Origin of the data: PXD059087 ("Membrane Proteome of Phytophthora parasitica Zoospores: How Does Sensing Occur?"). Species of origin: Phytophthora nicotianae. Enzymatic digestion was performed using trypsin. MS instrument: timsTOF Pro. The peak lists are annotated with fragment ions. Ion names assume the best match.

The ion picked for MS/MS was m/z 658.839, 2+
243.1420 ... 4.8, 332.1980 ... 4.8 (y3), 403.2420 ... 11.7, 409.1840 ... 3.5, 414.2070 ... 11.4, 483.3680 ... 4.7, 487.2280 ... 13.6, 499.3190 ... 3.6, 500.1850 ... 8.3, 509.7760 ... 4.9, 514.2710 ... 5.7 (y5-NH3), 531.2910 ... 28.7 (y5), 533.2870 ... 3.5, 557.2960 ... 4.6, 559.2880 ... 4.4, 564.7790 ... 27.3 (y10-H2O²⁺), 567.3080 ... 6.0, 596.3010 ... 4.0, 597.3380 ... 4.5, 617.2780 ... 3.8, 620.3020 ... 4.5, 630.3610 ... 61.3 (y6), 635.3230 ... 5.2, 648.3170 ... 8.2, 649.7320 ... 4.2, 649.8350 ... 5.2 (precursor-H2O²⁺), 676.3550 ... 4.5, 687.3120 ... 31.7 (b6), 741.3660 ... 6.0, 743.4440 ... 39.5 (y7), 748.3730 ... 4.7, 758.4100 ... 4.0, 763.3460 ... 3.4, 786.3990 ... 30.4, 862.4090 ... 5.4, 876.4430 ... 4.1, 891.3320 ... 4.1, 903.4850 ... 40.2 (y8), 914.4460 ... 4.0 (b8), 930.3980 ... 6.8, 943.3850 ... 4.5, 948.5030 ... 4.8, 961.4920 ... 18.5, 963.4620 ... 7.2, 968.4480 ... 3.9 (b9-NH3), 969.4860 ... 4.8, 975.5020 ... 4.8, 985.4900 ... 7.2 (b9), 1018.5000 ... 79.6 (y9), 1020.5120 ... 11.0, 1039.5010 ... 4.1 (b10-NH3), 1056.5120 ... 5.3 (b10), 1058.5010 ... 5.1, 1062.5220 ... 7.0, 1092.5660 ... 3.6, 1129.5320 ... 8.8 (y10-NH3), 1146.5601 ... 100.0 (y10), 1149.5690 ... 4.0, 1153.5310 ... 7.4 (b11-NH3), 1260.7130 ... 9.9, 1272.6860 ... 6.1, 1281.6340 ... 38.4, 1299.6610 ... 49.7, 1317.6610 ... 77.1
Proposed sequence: GLQDC(cam)IVQAANK (near certain, 99%)
Modifications: carbamidomethylation on C5
Share of listed intensity explained: 51%
Cleavages seen: 9 of 11
Precursor neutral mass: 1315.663 Da
Stretches of unproven order: G1-L2, N11-K12